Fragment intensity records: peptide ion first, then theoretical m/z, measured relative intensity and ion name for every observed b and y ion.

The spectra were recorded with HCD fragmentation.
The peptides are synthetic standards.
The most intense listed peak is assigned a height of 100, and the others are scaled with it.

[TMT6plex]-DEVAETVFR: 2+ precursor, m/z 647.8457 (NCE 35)
175.119 100 y1
322.187 9 y2
345.197 50 b1
421.256 7 y3
474.240 38 b2
522.303 32 y4
573.308 31 b3
644.345 35 b4
651.346 3 y5
722.383 13 y6
773.388 52 b5
821.452 19 y7
874.436 37 b6
950.494 33 y8
973.504 19 b7

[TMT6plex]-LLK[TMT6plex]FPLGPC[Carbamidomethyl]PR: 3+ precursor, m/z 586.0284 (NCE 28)
175.119 4 y1
272.172 8 y2
343.254 15 b1
398.710 5 y7^2
407.302 32 b3^2
456.338 6 b2
480.836 100 b4^2
529.255 7 y4
529.362 4 b5^2
614.415 48 b7^2
650.873 17 y9^2
699.361 6 y6
707.416 29 y10^2
742.957 42 b9^2
796.413 36 y7
943.482 7 y8

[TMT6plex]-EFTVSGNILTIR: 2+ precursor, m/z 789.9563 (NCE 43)
175.119 100 y1
288.203 18 y2
359.213 94 b1
389.251 13 y3
502.335 10 y4
506.281 37 b2
607.329 44 b3
615.419 7 y5
706.397 32 b4
729.462 3 y6
786.483 9 y7
793.429 14 b5
850.451 21 b6
873.515 16 y8
964.494 59 b7
972.584 12 y9
1073.631 12 y10
1077.578 12 b8
1190.662 4 b9
1220.700 16 y11
1404.794 3 b11

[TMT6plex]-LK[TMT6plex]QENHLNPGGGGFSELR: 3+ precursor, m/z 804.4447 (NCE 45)
175.119 93 y1
288.203 75 y2
326.177 2 y5^2
343.254 28 b1
350.760 9 b2^2
414.789 13 b3^2
417.246 4 y3
479.310 52 b4^2
504.278 10 y4
536.332 100 b5^2
604.861 44 b6^2
651.346 5 y5
661.403 5 b7^2
700.512 20 b2
708.367 8 y6
718.425 11 b8^2
765.389 9 y7
822.410 21 y8
828.571 16 b3
879.432 35 y9
957.613 20 b4
976.485 99 y10
1071.656 52 b5
1090.528 41 y11
1203.612 16 y12
1208.715 5 b6
1340.671 4 y13

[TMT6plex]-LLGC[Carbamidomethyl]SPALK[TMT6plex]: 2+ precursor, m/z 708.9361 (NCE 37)
343.254 100 b1
376.276 71 y1
456.338 48 b2
489.360 37 y2
513.360 22 b3
560.397 8 y3
657.450 86 y4
673.390 33 b4
744.482 30 y5
760.422 40 b5
857.475 1 b6
904.512 12 y6
928.512 26 b7
961.534 53 y7
1041.596 19 b8
1074.618 44 y8

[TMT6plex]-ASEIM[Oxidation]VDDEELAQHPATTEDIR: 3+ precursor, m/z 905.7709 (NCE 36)
175.119 12 y1
288.203 74 y2
301.207 2 b1
451.733 2 y8^2
517.282 14 b3
520.262 3 y9^2
630.366 27 b4
734.368 3 y6
777.401 14 b5
805.405 8 y7
876.470 9 b6
902.458 100 y8
991.497 8 b7
1039.517 21 y9
1106.524 8 b8
1167.575 11 y10
1214.555 3 b20^2
1235.566 3 b9
1238.612 8 y11
1364.609 13 b10
1548.730 3 b12
1676.789 3 b13

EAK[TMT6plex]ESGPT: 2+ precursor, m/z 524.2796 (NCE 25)
120.066 3 y1
217.118 100 y2
274.140 18 y3
361.172 5 y4
464.750 3 b7^2
490.214 3 y5
558.345 6 b3
687.387 11 b4
774.419 17 b5
831.441 29 b6

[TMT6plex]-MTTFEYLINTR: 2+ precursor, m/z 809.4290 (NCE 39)
175.119 49 y1
276.167 16 y2
361.211 54 b1
390.210 17 y3
462.258 26 b2
503.294 14 y4
563.306 29 b3
616.378 9 y5
710.374 26 b4
779.441 42 y6
839.417 100 b5
908.484 12 y7
1002.480 65 b6
1055.552 12 y8
1115.564 34 b7
1156.600 19 y9
1228.649 6 b8
1257.647 34 y10
1342.691 3 b9
1443.739 10 b10

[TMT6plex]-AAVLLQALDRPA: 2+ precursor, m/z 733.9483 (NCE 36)
187.108 42 y2
301.207 49 b1
343.209 100 y3
372.244 63 b2
458.236 7 y4
471.313 83 b3
571.320 8 y5
584.397 95 b4
640.898 97 b10^2
642.357 17 y6
689.424 6 b11^2
697.481 57 b5
770.416 20 y7
825.540 37 b6
883.500 33 y8
896.577 32 b7
996.584 43 y9
1009.661 10 b8
1095.652 29 y10
1124.688 34 b9
1166.689 39 y11

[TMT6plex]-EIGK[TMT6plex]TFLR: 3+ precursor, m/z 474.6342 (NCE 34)
175.119 100 y1
288.203 3 y2
359.213 21 b1
435.271 4 y3
443.792 24 b4^2
472.297 13 b2
475.803 24 y6^2
494.316 52 b5^2
529.318 2 b3
532.345 29 y7^2
536.319 5 y4
567.850 78 b6^2
624.392 54 b7^2